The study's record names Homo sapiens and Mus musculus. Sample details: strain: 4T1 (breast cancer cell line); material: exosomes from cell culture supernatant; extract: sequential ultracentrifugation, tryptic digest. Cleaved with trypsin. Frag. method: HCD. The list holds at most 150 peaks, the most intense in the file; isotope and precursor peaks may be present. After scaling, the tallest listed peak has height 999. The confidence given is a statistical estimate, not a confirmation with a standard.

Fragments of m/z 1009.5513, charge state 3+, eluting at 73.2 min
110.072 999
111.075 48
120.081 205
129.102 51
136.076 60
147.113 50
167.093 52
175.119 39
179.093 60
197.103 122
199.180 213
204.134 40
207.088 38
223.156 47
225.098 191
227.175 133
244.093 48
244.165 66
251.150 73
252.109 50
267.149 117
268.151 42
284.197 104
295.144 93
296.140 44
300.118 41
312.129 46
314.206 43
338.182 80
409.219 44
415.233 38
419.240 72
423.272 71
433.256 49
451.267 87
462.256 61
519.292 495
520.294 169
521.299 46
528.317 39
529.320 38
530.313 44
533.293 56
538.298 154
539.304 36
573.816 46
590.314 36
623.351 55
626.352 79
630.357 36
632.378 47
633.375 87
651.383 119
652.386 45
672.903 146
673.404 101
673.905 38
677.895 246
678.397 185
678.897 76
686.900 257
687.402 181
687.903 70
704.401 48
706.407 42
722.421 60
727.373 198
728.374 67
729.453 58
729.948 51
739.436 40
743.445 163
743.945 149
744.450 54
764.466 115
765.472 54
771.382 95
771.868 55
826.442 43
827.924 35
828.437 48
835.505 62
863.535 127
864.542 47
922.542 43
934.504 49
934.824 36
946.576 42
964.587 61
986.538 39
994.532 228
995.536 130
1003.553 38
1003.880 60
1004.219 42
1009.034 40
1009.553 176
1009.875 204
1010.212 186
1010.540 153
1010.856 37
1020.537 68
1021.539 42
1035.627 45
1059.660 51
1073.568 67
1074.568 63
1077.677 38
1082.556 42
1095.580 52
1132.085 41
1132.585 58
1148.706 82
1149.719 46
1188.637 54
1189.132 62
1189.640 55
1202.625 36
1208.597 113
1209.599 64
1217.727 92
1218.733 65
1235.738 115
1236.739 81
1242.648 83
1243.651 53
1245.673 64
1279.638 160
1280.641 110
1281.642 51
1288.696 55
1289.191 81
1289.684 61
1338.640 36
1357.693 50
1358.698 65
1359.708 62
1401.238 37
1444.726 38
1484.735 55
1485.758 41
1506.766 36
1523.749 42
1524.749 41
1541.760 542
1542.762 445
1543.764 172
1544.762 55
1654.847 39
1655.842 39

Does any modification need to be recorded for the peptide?
Yes. On the peptide: carbamidomethylation on H23.

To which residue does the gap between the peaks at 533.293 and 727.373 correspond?
The peaks are 194.080 apart, matching histidine (H) with carbamidomethylation with residue mass 194.080.

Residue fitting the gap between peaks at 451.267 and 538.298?
A residue mass of 87.032, that of serine (S), matches the observed gap of 87.031.

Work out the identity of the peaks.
{"147.113": "y1 +K", "462.256": "y4 +SLD", "533.293": "y5 +A", "267.149": "y5 2+", "727.373": "y6 +H(cam)", "826.442": "y7 +V", "994.532": "y9 +PA", "1095.580": "y10 +T", "1242.648": "y11 +F", "1541.760": "y14 +PSD", "771.382": "y14 2+", "1654.847": "y15 +L", "827.924": "y15 2+", "1082.556": "y20 2+", "1132.085": "y21 2+ +V", "1188.637": "y22 2+ +L", "1288.696": "y24 2+ +SL", "227.175": "b2 +LL", "314.206": "b3 +S", "451.267": "b4 +H", "538.298": "b5 +S", "651.383": "b6 +L", "764.466": "b7 +L", "863.535": "b8 +V", "964.587": "b9 +T", "1077.677": "b10 +L", "1148.706": "b11 +A", "1235.738": "b12 +S", "686.900": "b13 2+ +H", "743.445": "b14 2+ +L", "129.102": "y1-H2O", "1523.749": "y14-H2O", "433.256": "b4-H2O", "633.375": "b6-H2O", "946.576": "b9-H2O", "1059.660": "b10-H2O", "1217.727": "b12-H2O", "677.895": "b13-H2O 2+", "199.180": "a2", "423.272": "a4", "1003.553": "parent-H2O 3+", "1009.553": "parent 3+", "197.103": "internal-SH-CO", "207.088": "internal-SH-H2O", "223.156": "internal-HL-CO", "225.098": "internal-SH", "251.150": "internal-HL", "300.118": "internal-PSD", "312.129": "internal-SHS", "338.182": "internal-LSH", "409.219": "internal-LASH", "110.072": "imm(H)", "120.081": "imm(F)", "111.075": "imm(H) isotope", "539.304": "b5 isotope", "652.386": "b6 isotope", "678.397": "b13-H2O 2+ isotope", "678.897": "b13-H2O 2+ 2nd isotope", "687.402": "b13 2+ isotope", "687.903": "b13 2+ 2nd isotope", "728.374": "y6 isotope", "743.945": "b14 2+ isotope", "744.450": "b14 2+ 2nd isotope", "765.472": "b7 isotope", "864.542": "b8 isotope", "995.536": "y9 isotope", "1003.880": "parent-H2O 3+ isotope", "1004.219": "parent-H2O 3+ 2nd isotope", "1132.585": "y21 2+ isotope", "1149.719": "b11 isotope", "1189.132": "y22 2+ isotope", "1189.640": "y22 2+ 2nd isotope", "1218.733": "b12-H2O isotope", "1236.739": "b12 isotope", "1243.651": "y11 isotope", "1289.191": "y24 2+ isotope", "1289.684": "y24 2+ 2nd isotope", "1524.749": "y14-H2O isotope", "1542.762": "y14 isotope", "1543.764": "y14 2nd isotope", "1544.762": "y14 3rd isotope", "1655.842": "y15 isotope"}

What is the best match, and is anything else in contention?
LLSHSLLVTLASHLPSDFTPAVH(cam)ASLDK [90%]

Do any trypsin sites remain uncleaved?
None present.

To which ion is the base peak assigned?
Peak at m/z 110.072, assigned imm(H): the immonium ion of histidine.